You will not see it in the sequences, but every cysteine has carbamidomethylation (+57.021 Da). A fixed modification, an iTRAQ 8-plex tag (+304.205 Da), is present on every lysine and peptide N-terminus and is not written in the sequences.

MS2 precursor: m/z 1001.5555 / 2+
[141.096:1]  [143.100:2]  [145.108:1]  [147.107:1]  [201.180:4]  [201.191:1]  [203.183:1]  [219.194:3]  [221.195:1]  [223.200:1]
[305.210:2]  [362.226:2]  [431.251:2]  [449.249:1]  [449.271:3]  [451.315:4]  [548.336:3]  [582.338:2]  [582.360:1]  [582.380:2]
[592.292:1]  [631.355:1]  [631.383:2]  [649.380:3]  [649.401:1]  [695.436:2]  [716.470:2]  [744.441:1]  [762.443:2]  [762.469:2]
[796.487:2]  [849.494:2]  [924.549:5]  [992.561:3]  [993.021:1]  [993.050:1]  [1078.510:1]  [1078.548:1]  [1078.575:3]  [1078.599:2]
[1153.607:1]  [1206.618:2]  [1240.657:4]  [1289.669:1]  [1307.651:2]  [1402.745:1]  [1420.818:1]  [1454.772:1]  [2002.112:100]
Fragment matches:
| m/z | ion |
|---|---|
| 451.315 | y1 +K |
| 582.360 | y2 +M |
| 695.436 | y3 +I |
| 796.487 | y4 +T |
| 924.549 | y6 +GA |
| 1153.607 | y8 +ND |
| 1240.657 | y9 +S |
| 1454.772 | y11 +TI |
| 449.271 | b2 +GS |
| 548.336 | b3 +V |
| 649.380 | b4 +T |
| 762.469 | b5 +I |
| 849.494 | b6 +S |
| 1078.575 | b8 +ND |
| 1206.618 | b10 +GA |
| 1307.651 | b11 +T |
| 431.251 | b2-H2O |
| 631.383 | b4-H2O |
| 744.441 | b5-H2O |
| 1289.669 | b11-H2O |
| 1402.745 | b12-H2O |
| 992.561 | p-H2O 2+ |
| 993.050 | p-NH3 2+ |
| 2002.112 | p |
| 305.210 | cleaved tag |
Call: GSVTISNDGATIMK - 0.99
PTMs: only the fixed ones | Chemical formula: C71[13C]14H148N22[15N]2O28S | Calculated mass: 2001.1026 Da | Precursor mass error: -3.1 ppm | Stretches of unproven order: G1-S2, N7-D8, G9-A10

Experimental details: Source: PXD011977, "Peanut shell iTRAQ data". The sample was taken from Arachis hypogaea. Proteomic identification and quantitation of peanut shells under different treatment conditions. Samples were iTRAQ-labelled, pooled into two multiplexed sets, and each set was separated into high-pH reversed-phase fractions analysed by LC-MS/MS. Protease: trypsin. Measured on TripleTOF 5600.